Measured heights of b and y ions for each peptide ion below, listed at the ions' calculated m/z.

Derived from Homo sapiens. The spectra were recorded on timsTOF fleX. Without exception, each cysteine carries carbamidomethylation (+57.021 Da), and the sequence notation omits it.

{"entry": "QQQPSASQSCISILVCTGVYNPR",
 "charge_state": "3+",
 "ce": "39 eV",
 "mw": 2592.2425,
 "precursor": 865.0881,
 "mass_to_charge": [727.337, 855.396, 942.428, 966.446, 1065.515, 1102.458, 1105.041, 1378.715],
 "ab": [710, 919, 387, 387, 452, 355, 1000, 838],
 "ion": ["b7", "b8", "b9", "y8", "y9", "b10", "y20²⁺", "y12"]}

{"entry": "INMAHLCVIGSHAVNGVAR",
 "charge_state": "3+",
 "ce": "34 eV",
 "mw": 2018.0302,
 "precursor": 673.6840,
 "mass_to_charge": [726.891, 896.459, 922.967, 939.454, 967.507, 1052.538, 1080.591, 1179.659, 1196.591],
 "ab": [920, 854, 1000, 280, 760, 680, 613, 373, 640],
 "ion": ["y14²⁺", "y17²⁺", "b18²⁺", "b8", "y10", "b9", "y11", "y12", "b11"]}

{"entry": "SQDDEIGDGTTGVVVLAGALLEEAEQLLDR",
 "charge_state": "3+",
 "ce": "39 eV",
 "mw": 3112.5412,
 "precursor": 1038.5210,
 "mass_to_charge": [745.300, 773.415, 844.452, 860.327, 917.348, 973.495, 998.060, 1018.396, 1102.537, 1215.622],
 "ab": [177, 436, 210, 323, 1000, 210, 1000, 339, 436, 742],
 "ion": ["b7", "y6", "y7", "b8", "b9", "y8", "y19²⁺", "b10", "y9", "y10"]}